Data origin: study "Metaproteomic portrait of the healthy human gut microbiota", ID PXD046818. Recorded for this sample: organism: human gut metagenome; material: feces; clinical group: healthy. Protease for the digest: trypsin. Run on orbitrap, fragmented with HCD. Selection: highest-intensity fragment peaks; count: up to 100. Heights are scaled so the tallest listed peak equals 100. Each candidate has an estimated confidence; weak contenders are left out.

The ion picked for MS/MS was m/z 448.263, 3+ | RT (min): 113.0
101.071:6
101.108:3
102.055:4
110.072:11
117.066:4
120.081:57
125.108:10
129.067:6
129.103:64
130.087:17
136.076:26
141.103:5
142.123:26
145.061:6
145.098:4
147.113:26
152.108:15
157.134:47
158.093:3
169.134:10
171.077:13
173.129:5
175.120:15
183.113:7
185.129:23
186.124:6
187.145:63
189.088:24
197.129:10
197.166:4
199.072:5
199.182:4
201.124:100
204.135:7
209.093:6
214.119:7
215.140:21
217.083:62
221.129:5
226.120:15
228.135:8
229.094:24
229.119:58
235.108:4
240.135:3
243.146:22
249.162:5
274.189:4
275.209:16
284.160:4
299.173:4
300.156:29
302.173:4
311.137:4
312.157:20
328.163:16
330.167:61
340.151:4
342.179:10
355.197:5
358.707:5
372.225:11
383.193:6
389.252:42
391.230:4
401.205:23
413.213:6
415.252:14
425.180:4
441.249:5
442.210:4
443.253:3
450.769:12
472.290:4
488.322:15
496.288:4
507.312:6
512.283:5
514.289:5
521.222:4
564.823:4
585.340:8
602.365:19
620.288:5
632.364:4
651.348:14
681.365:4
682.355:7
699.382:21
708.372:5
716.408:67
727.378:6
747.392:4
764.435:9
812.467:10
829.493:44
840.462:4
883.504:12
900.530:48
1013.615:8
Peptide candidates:
* LTDLAINNVNKK: toss-up, 50%
* LTDLALNNVNKK: toss-up, 50%
Precursor neutral mass: 1341.767 Da
Ion assignments under the best match: 101.11 is imm. K; 129.10 is y1-H2O; 130.09 is y1-NH3; 147.11 is y1; 187.15 is a2; 197.13 is b2-H2O; 215.14 is b2; 275.21 is y2; 299.17 is int(AIN); 300.16 is int(DLA); 302.17 is a3; 312.16 is b3-H2O; 328.16 is int(NNV); 330.17 is b3; 342.18 is int(INN); 358.71 is y6++; 372.23 is y3-NH3; 389.25 is y3; 401.21 is int(TDLA); 413.21 is int(AINN); 415.25 is y7++; 441.25 is int(INNV); 442.21 is int(NNVN); 443.25 is b4; 450.77 is y8++; 488.32 is y4; 507.31 is y9++; 514.29 is b5; 564.82 is y10++; 585.34 is y5-NH3; 602.37 is y5; 699.38 is y6-NH3; 716.41 is y6; 812.47 is y7-NH3; 829.49 is y7; 883.50 is y8-NH3; 900.53 is y8; 1013.62 is y9